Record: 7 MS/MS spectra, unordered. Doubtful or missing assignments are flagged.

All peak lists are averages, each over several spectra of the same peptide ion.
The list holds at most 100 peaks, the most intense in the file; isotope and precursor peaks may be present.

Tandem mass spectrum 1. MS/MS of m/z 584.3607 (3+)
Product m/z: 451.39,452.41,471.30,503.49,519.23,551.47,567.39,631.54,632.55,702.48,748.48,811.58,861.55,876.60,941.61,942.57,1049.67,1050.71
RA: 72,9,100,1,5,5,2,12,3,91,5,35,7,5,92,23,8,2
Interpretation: [iTRAQ8plex]-NVLAPAAPYVK[iTRAQ8plex]
Posterior probability: 0.90
Protein's organism: Arabidopsis thaliana
Fragment assignments: 451.39 (y1), 452.41 (y1 13C), 471.30 (b7++), 631.54 (b3), 632.55 (b3 13C), 702.48 (b4), 941.61 (b7), 942.57 (b7 13C), 1049.67 (y7), 1050.71 (y7 13C)

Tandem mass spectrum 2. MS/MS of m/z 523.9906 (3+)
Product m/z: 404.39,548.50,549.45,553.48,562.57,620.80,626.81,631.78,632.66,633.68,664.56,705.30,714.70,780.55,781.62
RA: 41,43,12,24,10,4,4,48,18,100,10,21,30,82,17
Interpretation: [iTRAQ8plex]-VLFDSRPK[iTRAQ8plex]
Posterior probability: 0.90
Protein's organism: Arabidopsis thaliana
Fragment assignments: 404.39 (b1), 548.50 (y2), 549.45 (y2 13C), 664.56 (b3)

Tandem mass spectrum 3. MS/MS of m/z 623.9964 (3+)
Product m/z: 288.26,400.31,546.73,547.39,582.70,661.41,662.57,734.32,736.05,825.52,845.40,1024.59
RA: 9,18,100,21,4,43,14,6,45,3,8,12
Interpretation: [iTRAQ8plex]-GELEITYVDEELR
Posterior probability: 0.90
Fragment assignments: 288.26 (y2), 400.31 (y3-NH3), 546.73 (b7-H2O++ or y4), 661.41 (y5), 662.57 (y5 13C), 1024.59 (y8)

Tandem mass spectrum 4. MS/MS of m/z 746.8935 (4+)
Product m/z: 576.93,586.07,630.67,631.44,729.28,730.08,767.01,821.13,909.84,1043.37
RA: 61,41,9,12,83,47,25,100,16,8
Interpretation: [iTRAQ8plex]-TPAPVVTEASSEESGNTATAESIK[iTRAQ8plex]
Posterior probability: 0.60
Not ruled out: something unlisted - 0.40
Fragment assignments: 586.07 (b9++), 821.13 (y13++)

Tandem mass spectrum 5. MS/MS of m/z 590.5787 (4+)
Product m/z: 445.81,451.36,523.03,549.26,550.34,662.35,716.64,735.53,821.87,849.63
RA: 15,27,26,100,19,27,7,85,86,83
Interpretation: [iTRAQ8plex]-ELGLPIRPEC[Carbamidomethyl]PMIGFIGR
Posterior probability: 0.90
Protein's organism: Arabidopsis thaliana
Fragment assignments: 445.81 (y8++), 549.26 (y5), 550.34 (y5 13C), 662.35 (y6), 716.64 (y12++), 735.53 (b10++), 821.87 (y14++), 849.63 (b12++)

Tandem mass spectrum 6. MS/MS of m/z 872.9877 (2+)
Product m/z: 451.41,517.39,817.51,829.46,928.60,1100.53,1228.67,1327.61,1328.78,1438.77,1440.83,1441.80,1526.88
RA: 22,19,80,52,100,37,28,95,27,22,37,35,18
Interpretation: [iTRAQ8plex]-IVQGDVPQALMNR
Posterior probability: 0.90
Protein's organism: Arabidopsis thaliana
Fragment assignments: 517.39 (b2), 817.51 (b5), 829.46 (y7), 928.60 (y8), 1100.53 (y10), 1228.67 (y11), 1327.61 (y12), 1328.78 (y12 13C), 1438.77 (b11-H2O)

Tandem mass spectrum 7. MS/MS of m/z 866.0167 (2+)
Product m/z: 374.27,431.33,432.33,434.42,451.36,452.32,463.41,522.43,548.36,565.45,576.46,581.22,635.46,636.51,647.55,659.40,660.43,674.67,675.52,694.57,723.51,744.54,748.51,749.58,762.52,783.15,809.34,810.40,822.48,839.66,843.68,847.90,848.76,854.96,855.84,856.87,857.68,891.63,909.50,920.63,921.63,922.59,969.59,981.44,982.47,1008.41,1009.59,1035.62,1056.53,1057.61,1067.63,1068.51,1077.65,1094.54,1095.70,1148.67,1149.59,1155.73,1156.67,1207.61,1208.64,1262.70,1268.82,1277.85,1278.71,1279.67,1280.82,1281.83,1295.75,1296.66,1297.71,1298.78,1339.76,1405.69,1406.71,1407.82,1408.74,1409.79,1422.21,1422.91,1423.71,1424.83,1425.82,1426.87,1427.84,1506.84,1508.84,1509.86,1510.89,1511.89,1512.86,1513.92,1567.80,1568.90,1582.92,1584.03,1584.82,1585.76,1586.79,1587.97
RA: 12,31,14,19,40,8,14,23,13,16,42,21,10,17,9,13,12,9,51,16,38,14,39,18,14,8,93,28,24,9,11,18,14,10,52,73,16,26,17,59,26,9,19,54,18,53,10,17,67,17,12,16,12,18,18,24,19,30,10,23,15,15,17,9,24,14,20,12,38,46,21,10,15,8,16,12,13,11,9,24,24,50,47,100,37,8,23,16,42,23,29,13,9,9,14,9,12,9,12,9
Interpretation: [iTRAQ8plex]-SALVSFVSANK[iTRAQ8plex]
Posterior probability: 0.99
Protein's organism: Arabidopsis thaliana
Fragment assignments: 451.36 (y1), 452.32 (y1 13C), 463.41 (b2), 548.36 (a3 or y2-NH3), 565.45 (y2), 576.46 (b3), 636.51 (y3), 647.55 (a4), 675.52 (b4), 723.51 (y4), 744.54 (b5-H2O), 762.52 (b5), 822.48 (y5), 856.87 (precursor-H2O++), 891.63 (b6-H2O), 909.50 (b6), 969.59 (y6), 1056.53 (y7), 1057.61 (y7 13C), 1077.65 (b8-H2O), 1148.67 (b9-H2O), 1149.59 (b9-H2O 13C), 1155.73 (y8), 1156.67 (y8 13C), 1262.70 (b10-H2O), 1268.82 (y9), 1280.82 (b10), 1281.83 (b10 13C), 1339.76 (y10)

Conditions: Sampled organism(s): Arabidopsis thaliana. Fragmented using CID. Fragment tolerance: 0.5 m/z.